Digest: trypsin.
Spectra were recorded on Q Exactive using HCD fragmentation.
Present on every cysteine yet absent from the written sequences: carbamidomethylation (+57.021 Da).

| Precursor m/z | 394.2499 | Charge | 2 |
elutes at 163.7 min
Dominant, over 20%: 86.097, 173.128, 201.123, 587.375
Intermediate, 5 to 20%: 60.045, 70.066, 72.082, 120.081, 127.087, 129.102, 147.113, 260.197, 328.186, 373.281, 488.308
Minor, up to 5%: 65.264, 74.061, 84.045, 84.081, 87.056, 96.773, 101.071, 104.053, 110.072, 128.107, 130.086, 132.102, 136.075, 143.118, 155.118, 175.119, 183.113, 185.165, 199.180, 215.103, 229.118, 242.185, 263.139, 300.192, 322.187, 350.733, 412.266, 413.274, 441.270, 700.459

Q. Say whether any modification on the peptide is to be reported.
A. No.

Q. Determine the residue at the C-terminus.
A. Lysine, symbol K.

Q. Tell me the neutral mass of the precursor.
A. The calculation (m/z − 1.00728) × 2 returns 786.485 Da.

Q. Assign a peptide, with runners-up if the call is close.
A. SLVDLLK, probability 99%

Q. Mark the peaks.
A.
- a2, 173.128
- y5, 587.375
- imm. L/I, 86.097
- b2, 201.123
- int LVD, 328.186
- imm. V, 72.082
- y4, 488.308
- y1, 147.113
- y2, 260.197
- y3, 373.281
- y1-H2O, 129.102
- a1, 60.045
- y1-NH3, 130.086
- imm. K-NH3, 84.081
- int DL, 229.118
- int LVDL, 441.270
- int VD, 215.103
- y6^2+, 350.733
- b3, 300.192
- y6, 700.459
- y2-H2O, 242.185
- b2-H2O, 183.113

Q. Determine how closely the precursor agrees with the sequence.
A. Theoretical m/z = 394.2498, thus error = +0.2 ppm.